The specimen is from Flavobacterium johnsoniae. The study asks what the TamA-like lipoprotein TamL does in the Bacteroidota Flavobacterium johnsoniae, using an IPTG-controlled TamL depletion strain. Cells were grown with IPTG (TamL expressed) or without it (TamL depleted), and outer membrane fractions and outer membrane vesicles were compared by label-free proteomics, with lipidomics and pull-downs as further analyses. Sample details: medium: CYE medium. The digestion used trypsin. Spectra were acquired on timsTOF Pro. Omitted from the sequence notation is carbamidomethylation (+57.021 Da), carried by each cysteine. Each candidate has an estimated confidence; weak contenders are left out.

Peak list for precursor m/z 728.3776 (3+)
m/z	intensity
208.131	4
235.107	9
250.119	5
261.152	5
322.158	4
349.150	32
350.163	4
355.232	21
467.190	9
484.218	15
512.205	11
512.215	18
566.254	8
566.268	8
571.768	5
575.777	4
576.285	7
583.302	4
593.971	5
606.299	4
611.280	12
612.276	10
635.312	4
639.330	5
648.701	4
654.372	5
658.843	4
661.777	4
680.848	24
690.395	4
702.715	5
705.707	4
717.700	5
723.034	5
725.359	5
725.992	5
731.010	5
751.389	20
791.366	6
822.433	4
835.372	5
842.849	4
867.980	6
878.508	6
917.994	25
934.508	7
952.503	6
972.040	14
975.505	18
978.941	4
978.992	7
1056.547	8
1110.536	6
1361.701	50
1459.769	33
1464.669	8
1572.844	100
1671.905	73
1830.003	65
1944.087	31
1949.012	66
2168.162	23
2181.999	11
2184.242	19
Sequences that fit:
* AYNYVIVPIHDFDQVVYK (almost certain)
PTMs: none; Chemical formula: C105H151N23O28; Calculated monoisotopic mass: 2182.1099 Da; Error: +0.5 ppm; Bonds covered: 9 of 17; Observed mass: 2182.111 Da; Stretches of unproven order: P8-I9, H10-F12, D13-K18
Matched peaks:
- 1572.844: y13+
- 1671.905: y14+
- 1949.012: y16+
- 1459.769: y12+
- 349.150: b3+
- 917.994: y15++
- 680.848: y11++
- 751.389: y6+
- 512.215: b4+
- 484.218: a4+
- 611.280: b5+
- 235.107: b2+
- 1056.547: y17++
- 575.777: y9++